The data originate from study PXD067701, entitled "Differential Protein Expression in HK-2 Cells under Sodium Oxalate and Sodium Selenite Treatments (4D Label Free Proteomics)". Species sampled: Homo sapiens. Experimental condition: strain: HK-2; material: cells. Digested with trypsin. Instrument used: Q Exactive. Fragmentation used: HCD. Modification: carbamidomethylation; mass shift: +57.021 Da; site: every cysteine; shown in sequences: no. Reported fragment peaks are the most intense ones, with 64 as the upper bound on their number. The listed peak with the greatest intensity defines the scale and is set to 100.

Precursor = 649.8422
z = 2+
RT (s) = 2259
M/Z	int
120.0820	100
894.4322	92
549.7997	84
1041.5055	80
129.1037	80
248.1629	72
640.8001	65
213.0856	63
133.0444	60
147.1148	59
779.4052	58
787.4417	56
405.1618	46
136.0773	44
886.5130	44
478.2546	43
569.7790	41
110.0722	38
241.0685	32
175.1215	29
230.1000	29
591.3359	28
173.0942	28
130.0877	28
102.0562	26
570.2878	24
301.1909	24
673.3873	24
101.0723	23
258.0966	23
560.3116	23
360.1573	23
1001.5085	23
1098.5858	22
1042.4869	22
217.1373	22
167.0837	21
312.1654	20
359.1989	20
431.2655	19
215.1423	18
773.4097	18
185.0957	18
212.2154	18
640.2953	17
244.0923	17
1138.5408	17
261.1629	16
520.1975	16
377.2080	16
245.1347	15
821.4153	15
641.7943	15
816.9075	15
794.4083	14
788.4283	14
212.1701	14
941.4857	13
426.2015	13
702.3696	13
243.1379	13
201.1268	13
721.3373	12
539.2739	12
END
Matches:
* EAPDVNLEGLGGK	99%
Modified residues: none | Chemical formula: C55H91N15O21 | Calculated mass: 1297.6514 Da | Error: +14.2 ppm | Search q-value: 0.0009 | Species: Homo sapiens | Measured neutral mass: 1297.670 Da | Cleavage: one end was not made by the enzyme
Identified fragments: {"y1": 147.1148, "y3": 261.1629, "y5": 431.2655, "y6": 560.3116, "y7": 673.3873, "y8": 787.4417, "y9": 886.5130, "y11": 1098.5858, "y11^2": 549.7997, "y1-18": 129.1037, "y1-17": 130.0877, "a1": 102.0562, "a2": 173.0942, "int PDVN": 426.2015}